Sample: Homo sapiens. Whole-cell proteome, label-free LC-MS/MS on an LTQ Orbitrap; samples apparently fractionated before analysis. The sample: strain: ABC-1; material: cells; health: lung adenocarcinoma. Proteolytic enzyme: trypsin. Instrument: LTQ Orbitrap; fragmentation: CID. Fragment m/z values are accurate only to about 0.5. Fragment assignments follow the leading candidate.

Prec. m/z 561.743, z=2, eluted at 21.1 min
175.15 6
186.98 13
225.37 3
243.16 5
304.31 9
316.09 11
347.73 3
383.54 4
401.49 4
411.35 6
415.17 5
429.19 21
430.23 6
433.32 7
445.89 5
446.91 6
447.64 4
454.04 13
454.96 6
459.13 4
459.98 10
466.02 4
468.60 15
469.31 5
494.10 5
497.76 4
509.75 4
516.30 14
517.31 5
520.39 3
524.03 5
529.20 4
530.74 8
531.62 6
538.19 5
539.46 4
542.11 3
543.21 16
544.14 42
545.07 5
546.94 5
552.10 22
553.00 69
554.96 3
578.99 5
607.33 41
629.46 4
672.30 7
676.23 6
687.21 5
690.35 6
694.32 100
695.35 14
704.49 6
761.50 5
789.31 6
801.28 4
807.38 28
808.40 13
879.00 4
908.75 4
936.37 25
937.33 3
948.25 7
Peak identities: 175.15 [y1], 433.32 [y3], 607.33 [y4], 694.32 [y5], 807.38 [y6], 936.37 [y7], 468.60 [y7 2+], 186.98 [b2], 316.09 [b3], 429.19 [b4], 516.30 [b5], 690.35 [b6], 948.25 [b8], 415.17 [y3-H2O], 676.23 [y5-H2O], 789.31 [y6-H2O], 459.98 [y7-H2O 2+], 411.35 [b4-H2O], 672.30 [b6-H2O], 801.28 [b7-H2O], 304.31 [y2 or y4 2+], 553.00 [p-H2O 2+], 430.23 [b4 M+1], 517.31 [b5 M+1], 695.35 [y5 M+1], 808.40 [y6 M+1], 937.33 [y7 M+1]
Proposed peptides:
1. GEELSC[+71.0371]EER (confidence 90%)
Precursor neutral mass: 1121.471 Da